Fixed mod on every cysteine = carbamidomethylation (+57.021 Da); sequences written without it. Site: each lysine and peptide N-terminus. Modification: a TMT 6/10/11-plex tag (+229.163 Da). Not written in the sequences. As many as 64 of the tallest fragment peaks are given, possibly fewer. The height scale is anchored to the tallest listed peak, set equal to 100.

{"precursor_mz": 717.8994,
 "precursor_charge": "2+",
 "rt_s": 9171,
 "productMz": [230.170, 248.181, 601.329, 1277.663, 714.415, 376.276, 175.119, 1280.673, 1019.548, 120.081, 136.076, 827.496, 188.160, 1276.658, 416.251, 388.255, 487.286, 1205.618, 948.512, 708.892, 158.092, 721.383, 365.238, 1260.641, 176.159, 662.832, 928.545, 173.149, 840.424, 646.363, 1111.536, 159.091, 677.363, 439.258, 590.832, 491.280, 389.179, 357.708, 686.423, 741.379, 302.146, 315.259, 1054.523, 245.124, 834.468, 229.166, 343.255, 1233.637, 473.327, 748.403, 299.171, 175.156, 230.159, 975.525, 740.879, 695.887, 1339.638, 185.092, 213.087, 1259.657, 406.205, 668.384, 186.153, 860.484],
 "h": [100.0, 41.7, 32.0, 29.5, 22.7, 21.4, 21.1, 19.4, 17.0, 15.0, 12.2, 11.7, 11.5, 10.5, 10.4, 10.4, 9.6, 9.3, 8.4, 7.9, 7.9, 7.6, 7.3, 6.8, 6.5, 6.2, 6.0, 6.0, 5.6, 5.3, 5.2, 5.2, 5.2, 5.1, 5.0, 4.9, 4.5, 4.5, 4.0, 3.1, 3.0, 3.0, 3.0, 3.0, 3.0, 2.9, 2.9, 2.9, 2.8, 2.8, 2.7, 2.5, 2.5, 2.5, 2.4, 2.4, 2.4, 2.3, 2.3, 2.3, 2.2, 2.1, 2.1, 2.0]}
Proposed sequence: WANLLTTSGSR - 0.99
Formula: C60[13C]4H104N17[15N]O19 | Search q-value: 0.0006 | Neutral mass: 1433.784 Da
Fragment annotation:
ion	m/z
cleaved tag	230.170
b3	601.329
b4	714.415
y1	175.119
y10	1019.548
b5	827.496
b1	416.251
a1	388.255
b2	487.286
y9	948.512
prec-H2O^2+	708.892
y1-NH3	158.092
y7	721.383
b6	928.545
immonium W	159.091
y4-NH3	389.179
a4	686.423
y3-NH3	302.146
y2-NH3	245.124
y8	834.468
int(ANL)	299.171
y4	406.205

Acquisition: Organism: Homo sapiens. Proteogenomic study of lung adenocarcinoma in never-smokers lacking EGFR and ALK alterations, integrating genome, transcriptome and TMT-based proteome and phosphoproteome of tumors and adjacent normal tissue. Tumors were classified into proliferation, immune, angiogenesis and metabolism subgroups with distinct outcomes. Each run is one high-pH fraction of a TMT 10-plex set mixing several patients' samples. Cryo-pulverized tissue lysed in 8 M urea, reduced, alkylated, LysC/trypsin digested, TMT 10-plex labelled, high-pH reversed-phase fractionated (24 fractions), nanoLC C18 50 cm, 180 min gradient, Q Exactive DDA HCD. The sample: material: lung tissue; clinical group: never-smoker lung adenocarcinoma without EGFR or ALK alteration; extract: tryptic peptides, high-pH reversed-phase fraction, global proteome; fraction: 23. The proteins underwent trypsin digestion. Tandem mass spectra were obtained on Q Exactive by means of HCD fragmentation.